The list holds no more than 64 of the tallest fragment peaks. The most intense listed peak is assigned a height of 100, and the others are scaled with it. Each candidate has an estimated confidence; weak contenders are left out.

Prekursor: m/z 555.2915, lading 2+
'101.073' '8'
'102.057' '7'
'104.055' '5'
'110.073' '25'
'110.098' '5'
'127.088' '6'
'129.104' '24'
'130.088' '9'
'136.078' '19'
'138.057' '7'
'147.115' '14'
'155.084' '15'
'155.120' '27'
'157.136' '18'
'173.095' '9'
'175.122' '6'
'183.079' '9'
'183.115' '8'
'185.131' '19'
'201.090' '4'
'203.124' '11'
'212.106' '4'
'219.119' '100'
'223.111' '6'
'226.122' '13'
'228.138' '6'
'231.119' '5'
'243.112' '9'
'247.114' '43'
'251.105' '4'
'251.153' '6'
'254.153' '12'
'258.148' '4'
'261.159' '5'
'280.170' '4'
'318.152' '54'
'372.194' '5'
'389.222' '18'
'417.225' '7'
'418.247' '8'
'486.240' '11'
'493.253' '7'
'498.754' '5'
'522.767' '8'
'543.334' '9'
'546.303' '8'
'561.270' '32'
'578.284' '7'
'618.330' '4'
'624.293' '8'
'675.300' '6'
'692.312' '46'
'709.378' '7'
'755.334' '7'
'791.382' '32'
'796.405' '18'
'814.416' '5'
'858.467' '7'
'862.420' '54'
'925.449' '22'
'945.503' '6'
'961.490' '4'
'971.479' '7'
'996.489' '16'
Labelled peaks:
- 101.073: Imm-Q
- 102.057: Imm-E
- 136.078: Imm-Y
- 157.136: a2
- 175.122: y1
- 185.131: b2
- 372.194: internal QAAT
- 418.247: y4
- 546.303: y5
- 675.300: b6-NH3
- 709.378: y6
- 796.405: y7
- 925.449: y8
- 996.489: y9
What it could be: {"IAESYQAATR": 0.90}
Modifications: none
Molecular formula: C47H76N14O17
Monoisotopic mass: 1108.5513 Da
Error: +15.5 ppm
Share of listed intensity explained: 18%
Bonds covered: 7 of 9
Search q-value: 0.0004
Specificity: one end was not made by the enzyme

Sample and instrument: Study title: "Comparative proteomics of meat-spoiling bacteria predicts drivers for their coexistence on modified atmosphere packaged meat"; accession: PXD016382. Sample details: material: bacterial cells; medium: meat simulation medium; time: exponential growth phase. Digestion protease: trypsin. Spectra were acquired by HCD fragmentation; the instrument was Q Exactive HF-X.